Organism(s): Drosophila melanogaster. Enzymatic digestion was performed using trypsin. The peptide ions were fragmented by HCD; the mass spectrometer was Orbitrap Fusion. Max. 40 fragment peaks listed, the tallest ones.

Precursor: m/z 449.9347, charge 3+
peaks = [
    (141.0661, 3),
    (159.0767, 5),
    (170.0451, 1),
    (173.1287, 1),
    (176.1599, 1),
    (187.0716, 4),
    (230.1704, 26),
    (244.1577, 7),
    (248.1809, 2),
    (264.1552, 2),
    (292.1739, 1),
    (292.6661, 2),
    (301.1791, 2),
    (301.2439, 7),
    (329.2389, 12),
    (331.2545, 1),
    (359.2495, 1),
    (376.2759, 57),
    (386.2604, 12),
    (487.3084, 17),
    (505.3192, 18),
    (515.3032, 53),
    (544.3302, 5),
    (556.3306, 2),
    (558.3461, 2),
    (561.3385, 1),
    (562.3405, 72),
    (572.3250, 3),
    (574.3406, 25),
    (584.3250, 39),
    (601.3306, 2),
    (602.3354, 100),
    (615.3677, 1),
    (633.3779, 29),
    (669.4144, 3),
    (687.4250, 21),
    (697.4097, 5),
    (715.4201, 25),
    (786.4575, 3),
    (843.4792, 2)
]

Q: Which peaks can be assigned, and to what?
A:
- 602.3354: b4+
- 562.3405: y3+
- 376.2759: y1+
- 515.3032: b3+
- 584.3250: b4-H2O+
- 633.3779: y4+
- 230.1704: whole tag
- 574.3406: a4+
- 715.4201: b5+
- 687.4250: a5+
- 505.3192: y2+
- 487.3084: a3+
- 386.2604: b2+
- 329.2389: b1+
- 244.1577: y2-H2O++
- 301.2439: a1+
- 697.4097: b5-H2O+
- 159.0767: internal GE-CO
- 544.3302: y3-H2O+
- 187.0716: internal GE
- 786.4575: b6+
- 843.4792: b7+
- 359.2495: y1-NH3+
- 615.3677: y4-H2O+

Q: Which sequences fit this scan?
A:
1) (tmt)-VGESLAGEK(tmt) (prob. 99%)